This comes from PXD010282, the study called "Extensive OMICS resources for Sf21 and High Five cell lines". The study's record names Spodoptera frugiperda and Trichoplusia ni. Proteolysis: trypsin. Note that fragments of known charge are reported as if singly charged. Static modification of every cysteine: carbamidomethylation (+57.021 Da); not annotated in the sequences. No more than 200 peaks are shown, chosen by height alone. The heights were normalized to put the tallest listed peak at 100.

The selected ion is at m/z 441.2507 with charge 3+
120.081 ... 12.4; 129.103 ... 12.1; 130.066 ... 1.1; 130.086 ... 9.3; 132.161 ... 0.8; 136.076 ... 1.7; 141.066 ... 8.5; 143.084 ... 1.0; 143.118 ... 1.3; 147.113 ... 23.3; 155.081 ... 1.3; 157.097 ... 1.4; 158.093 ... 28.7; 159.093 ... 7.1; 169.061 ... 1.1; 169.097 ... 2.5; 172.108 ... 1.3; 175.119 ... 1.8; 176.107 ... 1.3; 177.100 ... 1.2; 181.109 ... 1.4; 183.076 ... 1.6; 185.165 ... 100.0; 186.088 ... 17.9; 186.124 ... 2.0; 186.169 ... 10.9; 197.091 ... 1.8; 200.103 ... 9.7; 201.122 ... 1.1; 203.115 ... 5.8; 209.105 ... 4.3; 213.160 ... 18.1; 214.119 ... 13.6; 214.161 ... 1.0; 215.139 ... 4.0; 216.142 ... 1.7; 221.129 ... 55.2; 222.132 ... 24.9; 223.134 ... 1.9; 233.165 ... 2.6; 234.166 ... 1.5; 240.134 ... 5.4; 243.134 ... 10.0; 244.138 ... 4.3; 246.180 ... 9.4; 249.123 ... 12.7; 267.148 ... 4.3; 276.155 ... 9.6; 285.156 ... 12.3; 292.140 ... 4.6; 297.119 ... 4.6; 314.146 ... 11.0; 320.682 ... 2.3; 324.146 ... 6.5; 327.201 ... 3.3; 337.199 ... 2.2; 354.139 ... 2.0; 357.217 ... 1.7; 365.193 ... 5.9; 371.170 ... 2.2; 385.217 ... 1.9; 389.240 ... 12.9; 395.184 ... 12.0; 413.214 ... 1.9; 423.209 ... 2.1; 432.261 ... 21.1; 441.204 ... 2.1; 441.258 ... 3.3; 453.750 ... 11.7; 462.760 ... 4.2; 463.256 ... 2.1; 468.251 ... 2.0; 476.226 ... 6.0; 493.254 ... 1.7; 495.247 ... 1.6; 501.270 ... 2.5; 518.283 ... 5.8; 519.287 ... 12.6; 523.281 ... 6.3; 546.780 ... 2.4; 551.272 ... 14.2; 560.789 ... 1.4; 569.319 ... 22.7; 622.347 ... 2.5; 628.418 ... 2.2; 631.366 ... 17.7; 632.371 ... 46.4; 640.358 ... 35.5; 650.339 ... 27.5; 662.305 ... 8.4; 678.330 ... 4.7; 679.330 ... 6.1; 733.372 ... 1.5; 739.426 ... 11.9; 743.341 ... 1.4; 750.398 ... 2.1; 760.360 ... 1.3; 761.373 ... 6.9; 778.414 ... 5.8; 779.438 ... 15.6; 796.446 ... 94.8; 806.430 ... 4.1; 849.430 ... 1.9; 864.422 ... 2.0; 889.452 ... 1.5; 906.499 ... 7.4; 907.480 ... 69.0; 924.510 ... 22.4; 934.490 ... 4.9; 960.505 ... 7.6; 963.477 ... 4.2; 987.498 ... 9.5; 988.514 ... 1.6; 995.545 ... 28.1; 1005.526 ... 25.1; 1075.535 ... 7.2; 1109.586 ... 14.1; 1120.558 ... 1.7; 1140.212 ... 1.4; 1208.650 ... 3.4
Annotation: 185.165 [a2], 796.446 [y7], 907.480 [y8-NH3], 640.358 [y5], 158.093 [int. NA-CO], 995.545 [y9], 147.113 [y1], 569.319 [y4], 924.510 [y8], 432.261 [y3], 213.160 [b2], 186.088 [int. NA], 1109.586 [y10], 214.119 [int. VN], 285.156 [int. VNA], 129.103 [y1-H2O], 395.184 [int. AHW], 739.426 [y6], 314.146 [int. NAQ], 186.169 [a2 13C], 200.103 [int. AQ], 246.180 [y2], 130.086 [y1-NH3], 159.093 [Imm-W], 324.146 [int. HW], 365.193 [int. GVAH], 209.105 [int. AH], 462.760 [y8^2], 1208.650 [y11], 327.201 [b3], 546.780 [y10-NH3^2], 320.682 [y5^2], 371.170 [int. NAQG], 186.124 [int. VN-CO], 413.214 [int. VNAQ], 157.097 [int. GV], 181.109 [int. AH-CO], 172.108 [int. AQ-CO], 214.161 [b2 13C]
Best hit: LVNAQGVAHWVK - 99%
Calculated mass: 1320.7303 Da | Mass error: +0.0 ppm | Matched intensity: 56% | From protein: Catalase (LOC113495760, A0A7E5VQN8) | Protein positions: 220-231 | Species: Trichoplusia ni | Precursor neutral mass: 1320.730 Da | Order taken from the database: none